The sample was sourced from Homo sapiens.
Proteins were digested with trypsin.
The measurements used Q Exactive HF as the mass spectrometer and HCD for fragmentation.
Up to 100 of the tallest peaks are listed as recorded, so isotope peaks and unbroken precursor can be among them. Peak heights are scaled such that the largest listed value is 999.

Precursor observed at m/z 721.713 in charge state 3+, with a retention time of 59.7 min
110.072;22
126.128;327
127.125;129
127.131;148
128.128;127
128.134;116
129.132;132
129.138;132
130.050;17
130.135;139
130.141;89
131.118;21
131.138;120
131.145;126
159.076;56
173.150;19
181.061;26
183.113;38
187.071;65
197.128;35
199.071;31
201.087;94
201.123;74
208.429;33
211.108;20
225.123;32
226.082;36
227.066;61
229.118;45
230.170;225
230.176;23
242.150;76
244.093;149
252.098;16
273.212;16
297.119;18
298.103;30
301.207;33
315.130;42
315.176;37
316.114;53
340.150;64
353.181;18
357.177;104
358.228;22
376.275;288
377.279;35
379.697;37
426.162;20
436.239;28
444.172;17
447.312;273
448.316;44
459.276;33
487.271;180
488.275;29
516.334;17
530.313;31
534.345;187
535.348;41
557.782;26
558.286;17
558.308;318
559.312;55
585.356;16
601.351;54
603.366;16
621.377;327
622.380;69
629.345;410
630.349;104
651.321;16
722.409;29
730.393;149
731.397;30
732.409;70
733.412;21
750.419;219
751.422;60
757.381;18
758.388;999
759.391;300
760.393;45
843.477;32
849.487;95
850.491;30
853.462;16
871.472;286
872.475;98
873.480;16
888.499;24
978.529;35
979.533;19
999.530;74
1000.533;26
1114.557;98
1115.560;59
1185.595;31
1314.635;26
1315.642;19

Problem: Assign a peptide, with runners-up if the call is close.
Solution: [+229.1629]-AGEAAELQDAEVESSAK[+229.1629] [99%]

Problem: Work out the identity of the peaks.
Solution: 126.128 reporter, 127.125 reporter, 127.131 reporter, 128.128 reporter, 128.134 reporter, 129.132 reporter, 129.138 reporter, 130.135 reporter, 130.141 reporter, 131.138 reporter, 131.145 reporter, 159.076 internal-SA, 187.071 internal-GE, 201.087 internal-EA, 201.123 internal-EV-28, 211.108 internal-EV-18, 229.118 internal-EV, 230.170 tag ion, 242.150 internal-LQ, 244.093 internal-QD, 273.212 a1, 298.103 internal-DAE-18, 301.207 b1, 315.130 internal-QDA, 316.114 internal-DAE, 357.177 internal-LQD, 358.228 b2, 376.275 y1, 377.279 y1+i, 444.172 internal-QDAE, 447.312 y2, 448.316 y2+i, 459.276 a3, 487.271 b3, 488.275 b3+i, 516.334 y3-18, 530.313 a4, 534.345 y3, 535.348 y3+i, 558.308 b4, 559.312 b4+i, 601.351 a5, 603.366 y4-18, 621.377 y4, 622.380 y4+i, 629.345 b5, 630.349 b5+i, 730.393 a6, 731.397 a6+i, 732.409 y5-18, 733.412 y5-18+i, 750.419 y5, 751.422 y5+i, 758.388 b6, 759.391 b6+i, 760.393 b6+2i, 843.477 a7, 849.487 y6, 850.491 y6+i, 853.462 b7-18, 871.472 b7, 872.475 b7+i, 873.480 b7+2i, 978.529 y7, 979.533 y7+i, 999.530 b8, 1000.533 b8+i, 1114.557 b9, 1115.560 b9+i, 1185.595 b10, 1314.635 b11, 1315.642 b11+i

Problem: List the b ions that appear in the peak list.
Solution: b1, b2, b3, b4, b5, b6, b7, b8, b9, b10 and b11.

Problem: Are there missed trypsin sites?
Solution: None present.

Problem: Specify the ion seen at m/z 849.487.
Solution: The peak at m/z 849.487 is y6: the last 6 residues (VESSAK), charge 1+.

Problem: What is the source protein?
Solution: Opioid growth factor receptor (OGFR, Q9NZT2), residues 657 to 673.